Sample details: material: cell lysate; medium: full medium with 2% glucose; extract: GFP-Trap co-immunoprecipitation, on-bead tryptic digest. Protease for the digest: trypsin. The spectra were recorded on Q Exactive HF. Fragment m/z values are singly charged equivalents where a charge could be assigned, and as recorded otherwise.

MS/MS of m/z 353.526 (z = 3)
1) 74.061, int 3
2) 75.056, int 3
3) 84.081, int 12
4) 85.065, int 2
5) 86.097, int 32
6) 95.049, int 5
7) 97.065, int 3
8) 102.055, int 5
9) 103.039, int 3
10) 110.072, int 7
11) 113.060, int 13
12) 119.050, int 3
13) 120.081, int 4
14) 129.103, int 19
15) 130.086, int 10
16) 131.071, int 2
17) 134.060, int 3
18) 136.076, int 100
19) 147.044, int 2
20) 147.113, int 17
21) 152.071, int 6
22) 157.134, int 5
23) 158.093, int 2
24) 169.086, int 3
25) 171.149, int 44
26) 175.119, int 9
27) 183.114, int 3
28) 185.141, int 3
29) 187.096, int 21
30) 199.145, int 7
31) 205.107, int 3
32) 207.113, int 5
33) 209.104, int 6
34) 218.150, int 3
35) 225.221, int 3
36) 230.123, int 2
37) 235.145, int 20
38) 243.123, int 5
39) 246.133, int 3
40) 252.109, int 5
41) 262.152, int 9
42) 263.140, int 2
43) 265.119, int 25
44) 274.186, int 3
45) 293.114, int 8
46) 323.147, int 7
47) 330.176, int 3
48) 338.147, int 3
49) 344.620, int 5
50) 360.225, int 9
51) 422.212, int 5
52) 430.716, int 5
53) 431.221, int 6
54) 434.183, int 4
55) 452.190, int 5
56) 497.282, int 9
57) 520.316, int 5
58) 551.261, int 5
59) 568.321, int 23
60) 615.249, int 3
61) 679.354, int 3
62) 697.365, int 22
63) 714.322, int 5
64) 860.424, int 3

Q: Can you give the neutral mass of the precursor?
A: Using (m/z − 1.00728) × 3, the mass is 1057.556 Da.

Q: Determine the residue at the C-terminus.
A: Lysine, K.

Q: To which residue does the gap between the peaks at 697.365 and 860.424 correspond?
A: Gap: 163.059 | Match: tyrosine (Y) | Residue mass: 163.063

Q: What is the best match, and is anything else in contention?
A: VVYEAHNVK, 0.99

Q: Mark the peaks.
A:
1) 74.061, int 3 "y1 2+"
2) 75.056, int 3 "?"
3) 84.081, int 12 "imm(K-NH3)"
4) 85.065, int 2 "?"
5) 86.097, int 32 "?"
6) 95.049, int 5 "?"
7) 97.065, int 3 "?"
8) 102.055, int 5 "imm(E)"
9) 103.039, int 3 "?"
10) 110.072, int 7 "imm(H)"
11) 113.060, int 13 "?"
12) 119.050, int 3 "?"
13) 120.081, int 4 "?"
14) 129.103, int 19 "y1-H2O"
15) 130.086, int 10 "y1-NH3"
16) 131.071, int 2 "?"
17) 134.060, int 3 "?"
18) 136.076, int 100 "imm(Y)"
19) 147.044, int 2 "?"
20) 147.113, int 17 "y1"
21) 152.071, int 6 "?"
22) 157.134, int 5 "?"
23) 158.093, int 2 "?"
24) 169.086, int 3 "?"
25) 171.149, int 44 "a2"
26) 175.119, int 9 "?"
27) 183.114, int 3 "?"
28) 185.141, int 3 "?"
29) 187.096, int 21 "?"
30) 199.145, int 7 "b2"
31) 205.107, int 3 "?"
32) 207.113, int 5 "?"
33) 209.104, int 6 "int. AH"
34) 218.150, int 3 "?"
35) 225.221, int 3 "?"
36) 230.123, int 2 "?"
37) 235.145, int 20 "int. VY-CO"
38) 243.123, int 5 "?"
39) 246.133, int 3 "?"
40) 252.109, int 5 "int. HN"
41) 262.152, int 9 "?"
42) 263.140, int 2 "int. VY"
43) 265.119, int 25 "int. YE-CO"
44) 274.186, int 3 "?"
45) 293.114, int 8 "int. YE"
46) 323.147, int 7 "int. AHN"
47) 330.176, int 3 "?"
48) 338.147, int 3 "int. EAH"
49) 344.620, int 5 "?"
50) 360.225, int 9 "y3"
51) 422.212, int 5 "int. AHNV"
52) 430.716, int 5 "y7 2+"
53) 431.221, int 6 "?"
54) 434.183, int 4 "?"
55) 452.190, int 5 "int. EAHN"
56) 497.282, int 9 "y4"
57) 520.316, int 5 "?"
58) 551.261, int 5 "?"
59) 568.321, int 23 "y5"
60) 615.249, int 3 "?"
61) 679.354, int 3 "y6-H2O"
62) 697.365, int 22 "y6"
63) 714.322, int 5 "?"
64) 860.424, int 3 "y7"

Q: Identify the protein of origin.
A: Acetyl-coenzyme A synthetase 2 (ACS2, P52910, Saccharomyces cerevisiae), residues 8 to 16.

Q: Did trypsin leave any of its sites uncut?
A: No.

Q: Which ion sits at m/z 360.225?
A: m/z 360.225 represents y3, namely the last 3 residues (NVK), charge 1+.